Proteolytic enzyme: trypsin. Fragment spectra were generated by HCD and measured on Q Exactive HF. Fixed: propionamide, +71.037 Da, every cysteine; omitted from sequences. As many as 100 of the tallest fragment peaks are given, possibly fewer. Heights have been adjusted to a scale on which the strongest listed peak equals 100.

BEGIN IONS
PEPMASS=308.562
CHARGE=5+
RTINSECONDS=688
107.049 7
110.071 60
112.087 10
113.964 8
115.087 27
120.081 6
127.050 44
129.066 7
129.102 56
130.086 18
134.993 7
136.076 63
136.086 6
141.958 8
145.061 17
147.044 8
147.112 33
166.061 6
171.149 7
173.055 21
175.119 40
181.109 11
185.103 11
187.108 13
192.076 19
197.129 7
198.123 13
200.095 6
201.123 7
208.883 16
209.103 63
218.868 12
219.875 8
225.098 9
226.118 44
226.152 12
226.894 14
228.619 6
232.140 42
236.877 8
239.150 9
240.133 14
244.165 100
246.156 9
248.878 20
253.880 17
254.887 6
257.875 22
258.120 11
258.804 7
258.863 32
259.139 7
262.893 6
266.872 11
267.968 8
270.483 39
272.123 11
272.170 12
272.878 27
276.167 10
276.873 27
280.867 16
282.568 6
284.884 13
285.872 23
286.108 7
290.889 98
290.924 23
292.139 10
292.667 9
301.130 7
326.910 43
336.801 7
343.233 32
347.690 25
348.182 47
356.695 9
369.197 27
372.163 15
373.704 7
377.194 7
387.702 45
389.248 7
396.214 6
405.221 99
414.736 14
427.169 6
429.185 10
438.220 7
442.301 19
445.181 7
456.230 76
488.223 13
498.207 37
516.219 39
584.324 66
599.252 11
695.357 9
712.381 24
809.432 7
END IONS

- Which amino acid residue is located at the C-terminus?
  R, arginine.

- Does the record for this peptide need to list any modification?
  No reportable modification.

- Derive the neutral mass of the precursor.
  The value is 1537.774 Da, the product of (m/z − 1.00728) and 5.

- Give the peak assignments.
  y1 175.119, y2 232.140, y3 369.197, y3++ 185.103, y4 456.230, y4++ 228.619, y5 584.324, y5++ 292.667, y6 712.381, y6++ 356.695, y7 809.432, y7++ 405.221, y7+++ 270.483, y4-H2O 438.220, y6-NH3 695.357, y6-H2O++ 347.690, y6-NH3++ 348.182, y7-H2O++ 396.214, b3-H2O 292.139, b6-H2O 599.252, internal AHY 372.163, internal AHYG 429.185, internal HYGS 445.181, imm H 110.071, imm R-NH3 112.087, imm Y 136.076

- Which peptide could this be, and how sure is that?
  TAHYGSLPQKSHGR
ID confidence: 0.99